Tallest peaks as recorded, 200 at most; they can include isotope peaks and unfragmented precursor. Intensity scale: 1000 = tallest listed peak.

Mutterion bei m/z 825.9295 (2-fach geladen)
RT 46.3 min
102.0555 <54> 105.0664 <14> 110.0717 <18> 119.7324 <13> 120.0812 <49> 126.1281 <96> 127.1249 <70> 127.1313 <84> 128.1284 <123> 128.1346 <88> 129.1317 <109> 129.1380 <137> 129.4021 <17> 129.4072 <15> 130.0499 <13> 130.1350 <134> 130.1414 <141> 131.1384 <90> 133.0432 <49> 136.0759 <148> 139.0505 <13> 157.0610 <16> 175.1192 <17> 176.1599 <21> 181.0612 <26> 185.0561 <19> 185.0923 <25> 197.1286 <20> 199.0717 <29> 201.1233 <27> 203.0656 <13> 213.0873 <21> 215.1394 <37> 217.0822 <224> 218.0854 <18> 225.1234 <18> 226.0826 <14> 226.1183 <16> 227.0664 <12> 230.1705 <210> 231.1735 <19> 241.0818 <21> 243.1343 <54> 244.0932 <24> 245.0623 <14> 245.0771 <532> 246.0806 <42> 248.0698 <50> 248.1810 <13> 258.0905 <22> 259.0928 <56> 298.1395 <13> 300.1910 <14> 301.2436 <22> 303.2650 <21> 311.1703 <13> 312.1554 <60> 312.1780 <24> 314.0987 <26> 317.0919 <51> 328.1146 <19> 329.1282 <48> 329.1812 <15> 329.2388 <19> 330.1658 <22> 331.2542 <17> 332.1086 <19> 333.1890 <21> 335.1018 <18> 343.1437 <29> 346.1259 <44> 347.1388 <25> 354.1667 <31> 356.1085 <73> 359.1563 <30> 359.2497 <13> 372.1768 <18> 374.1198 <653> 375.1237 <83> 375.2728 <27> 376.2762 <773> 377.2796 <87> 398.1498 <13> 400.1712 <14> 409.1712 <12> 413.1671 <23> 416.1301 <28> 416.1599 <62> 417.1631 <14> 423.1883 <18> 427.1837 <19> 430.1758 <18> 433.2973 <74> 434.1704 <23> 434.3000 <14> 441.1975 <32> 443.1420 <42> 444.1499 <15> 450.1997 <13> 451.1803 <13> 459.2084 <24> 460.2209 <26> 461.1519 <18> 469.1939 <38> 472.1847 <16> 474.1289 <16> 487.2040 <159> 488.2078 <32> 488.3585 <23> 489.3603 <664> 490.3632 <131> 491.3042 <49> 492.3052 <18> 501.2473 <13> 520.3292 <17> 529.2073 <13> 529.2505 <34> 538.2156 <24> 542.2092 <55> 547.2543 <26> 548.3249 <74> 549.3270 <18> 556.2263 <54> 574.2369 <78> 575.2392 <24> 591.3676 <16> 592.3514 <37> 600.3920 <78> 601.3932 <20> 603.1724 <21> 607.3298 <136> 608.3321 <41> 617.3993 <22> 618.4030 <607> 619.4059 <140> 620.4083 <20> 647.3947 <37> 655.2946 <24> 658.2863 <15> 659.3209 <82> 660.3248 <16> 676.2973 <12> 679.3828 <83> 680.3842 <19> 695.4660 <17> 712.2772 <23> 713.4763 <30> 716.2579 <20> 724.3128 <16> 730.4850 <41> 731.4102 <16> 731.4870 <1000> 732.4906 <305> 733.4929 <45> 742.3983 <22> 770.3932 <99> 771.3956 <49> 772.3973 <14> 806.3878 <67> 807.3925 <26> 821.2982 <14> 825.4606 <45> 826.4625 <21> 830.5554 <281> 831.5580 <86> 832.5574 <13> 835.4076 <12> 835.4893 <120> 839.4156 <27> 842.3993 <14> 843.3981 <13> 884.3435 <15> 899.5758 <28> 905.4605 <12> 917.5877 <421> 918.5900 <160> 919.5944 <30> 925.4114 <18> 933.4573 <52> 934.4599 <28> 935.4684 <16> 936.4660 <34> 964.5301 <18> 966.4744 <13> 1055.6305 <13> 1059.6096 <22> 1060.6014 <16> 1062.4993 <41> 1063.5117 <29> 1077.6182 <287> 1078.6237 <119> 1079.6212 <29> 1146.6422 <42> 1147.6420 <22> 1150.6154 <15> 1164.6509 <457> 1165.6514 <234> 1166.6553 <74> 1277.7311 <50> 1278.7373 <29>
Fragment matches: y1 376.2762, y2 489.3603, y3 618.4030, y4 731.4870, y5 830.5554, y6 917.5877, y7 1077.6182, y8 1164.6509, y9 1277.7311, b2 245.0771, b3 374.1198, b4 487.2040, b5 574.2369, b7 821.2982, y1-NH3 359.2497, y3-H2O 600.3920, y4-H2O 713.4763, y6-H2O 899.5758, y7-H2O 1059.6096, y8-H2O 1146.6422, b2-H2O 227.0664, b3-H2O 356.1085, b4-H2O 469.1939, b5-H2O 556.2263, b6-H2O 716.2579, a2 217.0822, a3 346.1259, a4 459.2084, int LS 201.1233, int EL-CO 215.1394, int EL-H2O 225.1234, int EE-H2O 241.0818, int EL 243.1343, int SC(cam) 248.0698, int EE 259.0928, int SVL 300.1910, int ELS-H2O 312.1554, int SC(cam)S-H2O 317.0919, int C(cam)SV-H2O 329.1282, int ELS 330.1658, int SC(cam)S 335.1018, int C(cam)SV 347.1388, int EEL-H2O 354.1667, int EEL 372.1768, int SC(cam)SV 434.1704, int C(cam)SVL 460.2209, imm E 102.0555, imm C(cam) 133.0432, cleaved tag 230.1705, reporter 126.1281, reporter 127.1249, reporter 127.1313, reporter 128.1284, reporter 128.1346, reporter 129.1317, reporter 129.1380, reporter 130.1350, reporter 130.1414, reporter 131.1384, a2 M+1 218.0854, cleaved tag M+1 231.1735, b2 M+1 246.0806, b3 M+1 375.1237, y1 M+1 377.2796, b4 M+1 488.2078, y2 M+1 490.3632, b5 M+1 575.2392, y3-H2O M+1 601.3932, y3 M+1 619.4059, y3 M+2 620.4083, y4 M+1 732.4906, y4 M+2 733.4929, y5 M+1 831.5580, y5 M+2 832.5574, y6 M+1 918.5900, y6 M+2 919.5944, y7 M+1 1078.6237, y7 M+2 1079.6212, y8-H2O M+1 1147.6420, y8 M+1 1165.6514, y8 M+2 1166.6553, y9 M+1 1278.7373
ID: DEELSC(cam)SVLELK(tmt) [99%]
Formula: C67[13C]4H120N15[15N]O26S; Calculated monoisotopic mass: 1649.8385 Da; Precursor error: +3.6 ppm; Intensity explained: 76%; Observed mass: 1649.844 Da

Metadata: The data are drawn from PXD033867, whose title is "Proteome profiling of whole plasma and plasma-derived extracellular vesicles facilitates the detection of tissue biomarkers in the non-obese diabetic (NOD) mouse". Sample organism: Mus musculus. Protein digestion was performed with trypsin. The peptide ions were fragmented by HCD; the mass spectrometer was Q Exactive HF.